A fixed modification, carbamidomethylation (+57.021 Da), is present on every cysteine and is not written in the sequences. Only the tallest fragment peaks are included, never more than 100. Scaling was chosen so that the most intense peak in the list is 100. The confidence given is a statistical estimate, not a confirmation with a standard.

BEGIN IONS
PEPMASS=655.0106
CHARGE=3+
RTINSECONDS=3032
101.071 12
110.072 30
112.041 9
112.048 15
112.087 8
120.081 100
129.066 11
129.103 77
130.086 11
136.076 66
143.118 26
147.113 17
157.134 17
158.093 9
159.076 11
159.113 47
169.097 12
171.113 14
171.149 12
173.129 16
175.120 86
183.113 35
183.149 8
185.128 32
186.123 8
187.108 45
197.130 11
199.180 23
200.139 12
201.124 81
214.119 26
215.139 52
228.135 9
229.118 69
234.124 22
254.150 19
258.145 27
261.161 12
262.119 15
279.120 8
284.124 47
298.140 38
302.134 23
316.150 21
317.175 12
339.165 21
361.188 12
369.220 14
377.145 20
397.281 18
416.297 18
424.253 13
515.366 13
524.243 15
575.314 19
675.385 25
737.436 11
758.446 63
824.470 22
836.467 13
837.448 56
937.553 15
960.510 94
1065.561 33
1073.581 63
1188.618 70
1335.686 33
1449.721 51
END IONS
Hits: {"IDSVVNFDISDNEVIKR": "99%"}
Elemental formula: C85H139N23O30; Theoretical neutral mass: 1962.0058 Da; Precursor mass error: +2.1 ppm; Source protein: Adenylate kinase (adk, S6A923); Protein positions: 102-118; Observed mass: 1962.010 Da; Order not shown by the fragments: I1-D2, D8-I9, S10-D11, N12-E13, I15-K16
Ion assignments: 112.087 [immonium R-17]; 120.081 [immonium F]; 158.093 [y1-17]; 159.113 [internal SV-28]; 169.097 [internal SV-18]; 175.120 [y1]; 186.123 [internal VN-28]; 187.108 [internal SV]; 200.139 [y3-17(2+)]; 201.124 [a2]; 214.119 [internal VN]; 229.118 [b2]; 234.124 [internal NF-28]; 262.119 [internal NF]; 284.124 [internal DSV-18]; 298.140 [b3-18]; 302.134 [internal DSV]; 316.150 [b3]; 361.188 [internal VNF]; 377.145 [internal NFD]; 416.297 [y3]; 515.366 [y4]; 758.446 [y6]; 960.510 [y8]; 1188.618 [y10]; 1335.686 [y11]; 1449.721 [y12]

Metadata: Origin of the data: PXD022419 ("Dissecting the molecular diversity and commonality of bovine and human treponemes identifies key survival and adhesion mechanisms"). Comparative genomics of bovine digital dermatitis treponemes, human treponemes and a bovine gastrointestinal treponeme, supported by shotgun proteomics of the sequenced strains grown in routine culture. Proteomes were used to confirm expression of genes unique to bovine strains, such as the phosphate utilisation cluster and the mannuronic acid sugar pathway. Sample details: organism: Treponema pedis; material: cell pellet. The digest was prepared with trypsin. Spectrometer: Q Exactive.